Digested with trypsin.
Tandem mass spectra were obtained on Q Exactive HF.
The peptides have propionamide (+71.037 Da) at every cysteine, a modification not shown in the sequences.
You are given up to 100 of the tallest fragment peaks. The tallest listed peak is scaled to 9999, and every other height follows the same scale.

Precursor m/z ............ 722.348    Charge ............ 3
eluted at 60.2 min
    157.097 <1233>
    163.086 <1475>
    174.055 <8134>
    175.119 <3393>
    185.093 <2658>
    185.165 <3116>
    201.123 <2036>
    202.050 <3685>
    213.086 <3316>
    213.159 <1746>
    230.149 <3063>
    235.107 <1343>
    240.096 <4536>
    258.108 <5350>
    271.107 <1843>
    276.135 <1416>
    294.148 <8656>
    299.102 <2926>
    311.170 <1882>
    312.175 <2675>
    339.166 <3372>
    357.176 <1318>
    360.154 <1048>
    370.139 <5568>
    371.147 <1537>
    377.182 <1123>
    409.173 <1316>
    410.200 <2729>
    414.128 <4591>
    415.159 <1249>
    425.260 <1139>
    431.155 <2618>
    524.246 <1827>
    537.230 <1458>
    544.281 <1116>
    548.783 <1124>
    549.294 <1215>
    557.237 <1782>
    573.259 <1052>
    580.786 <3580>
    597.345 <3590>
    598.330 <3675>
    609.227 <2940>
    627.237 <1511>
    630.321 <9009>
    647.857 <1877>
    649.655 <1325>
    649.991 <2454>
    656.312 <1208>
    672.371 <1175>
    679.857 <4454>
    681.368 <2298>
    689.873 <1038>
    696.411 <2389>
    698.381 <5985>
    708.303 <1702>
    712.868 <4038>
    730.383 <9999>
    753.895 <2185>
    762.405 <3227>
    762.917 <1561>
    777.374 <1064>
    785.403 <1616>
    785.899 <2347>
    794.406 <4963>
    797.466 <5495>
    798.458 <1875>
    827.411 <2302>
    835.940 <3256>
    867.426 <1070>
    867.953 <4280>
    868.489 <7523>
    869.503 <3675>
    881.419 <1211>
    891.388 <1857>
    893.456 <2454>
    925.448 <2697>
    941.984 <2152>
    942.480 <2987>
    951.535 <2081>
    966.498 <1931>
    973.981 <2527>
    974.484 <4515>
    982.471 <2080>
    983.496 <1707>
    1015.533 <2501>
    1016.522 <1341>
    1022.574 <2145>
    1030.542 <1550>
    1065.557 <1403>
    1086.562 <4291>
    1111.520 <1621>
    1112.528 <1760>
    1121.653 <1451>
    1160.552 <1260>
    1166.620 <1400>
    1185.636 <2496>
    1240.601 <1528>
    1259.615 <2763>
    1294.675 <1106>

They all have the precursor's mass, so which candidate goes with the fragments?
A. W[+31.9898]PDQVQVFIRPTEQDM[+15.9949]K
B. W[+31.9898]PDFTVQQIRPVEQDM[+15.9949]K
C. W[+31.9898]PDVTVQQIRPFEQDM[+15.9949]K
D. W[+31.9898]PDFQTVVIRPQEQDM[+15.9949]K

W[+31.9898]PDFQTVVIRPQEQDM[+15.9949]K, option D. A count of matched b and y ions gives 7 for A, 9 for B, 7 for C and 15 for D.

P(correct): 0.90
Fragment matches:
230.15: y2-CH4SO
276.14: y2-H2O
294.15: y2
360.15: internal PDF
377.18: internal FQT
409.17: y3
431.16: b3
524.25: y8^2
537.23: y4
580.79: y9^2
630.32: y10^2
647.86: y11-CH4SO^2
649.66: y16^3
649.99: y16^3 13C
679.86: y11^2
698.38: y12-CH4SO^2
730.38: y12^2
762.41: y13-CH4SO^2
785.40: y13-H2O^2
785.90: y13-NH3^2
794.41: y13^2
835.94: y14-CH4SO^2
867.95: y14^2
891.39: y7
893.46: y15-CH4SO^2
925.45: y15^2
941.98: y16-CH4SO^2
942.48: y16-CH4SO^2 13C
973.98: y16^2
974.48: y16^2 13C
1160.55: y9